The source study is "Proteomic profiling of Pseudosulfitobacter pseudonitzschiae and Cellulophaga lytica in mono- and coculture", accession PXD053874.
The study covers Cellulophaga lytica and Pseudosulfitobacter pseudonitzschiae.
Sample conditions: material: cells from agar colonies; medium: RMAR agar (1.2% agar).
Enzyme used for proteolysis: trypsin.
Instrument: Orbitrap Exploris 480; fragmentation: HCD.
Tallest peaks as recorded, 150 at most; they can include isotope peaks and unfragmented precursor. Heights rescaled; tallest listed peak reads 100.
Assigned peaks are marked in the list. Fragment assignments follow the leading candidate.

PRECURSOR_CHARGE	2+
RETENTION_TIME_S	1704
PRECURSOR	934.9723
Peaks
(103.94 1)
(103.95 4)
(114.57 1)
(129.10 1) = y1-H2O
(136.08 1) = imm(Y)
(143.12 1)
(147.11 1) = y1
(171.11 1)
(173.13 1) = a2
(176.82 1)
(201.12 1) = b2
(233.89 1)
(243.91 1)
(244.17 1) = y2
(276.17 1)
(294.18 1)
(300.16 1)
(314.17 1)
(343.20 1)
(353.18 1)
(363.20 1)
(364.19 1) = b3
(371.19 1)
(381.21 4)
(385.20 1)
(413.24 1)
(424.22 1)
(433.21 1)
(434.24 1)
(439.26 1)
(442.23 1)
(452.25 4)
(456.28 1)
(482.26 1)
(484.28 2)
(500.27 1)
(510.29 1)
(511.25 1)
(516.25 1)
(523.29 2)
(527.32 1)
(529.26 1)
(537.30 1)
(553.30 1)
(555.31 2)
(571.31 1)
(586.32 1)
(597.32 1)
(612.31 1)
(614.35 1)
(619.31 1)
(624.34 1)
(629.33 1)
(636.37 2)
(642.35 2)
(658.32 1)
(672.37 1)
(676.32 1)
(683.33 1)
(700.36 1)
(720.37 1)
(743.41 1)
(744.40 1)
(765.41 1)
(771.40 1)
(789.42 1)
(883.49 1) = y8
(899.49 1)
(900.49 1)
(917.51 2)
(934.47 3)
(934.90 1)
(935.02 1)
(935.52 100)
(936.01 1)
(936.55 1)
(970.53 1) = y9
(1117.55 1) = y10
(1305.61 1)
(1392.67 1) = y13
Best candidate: SIYLSSTM(ox)SPSVQLDPK
Match confidence: 90%
Modified residues: oxidation on M8
Elemental formula: C81H133N19O29S
Theoretical neutral mass: 1867.9237 Da
Error: +3.4 ppm
Share of listed intensity explained: 2%
Bond coverage: 8 of 16
From protein: Large ribosomal subunit protein uL1 (rplA, F0RA33)
Residues: 211-227
Organism: Cellulophaga lytica
Measured neutral mass: 1867.930 Da
Residues whose order the peaks leave open: S1-I2, S5-T7, P10-D15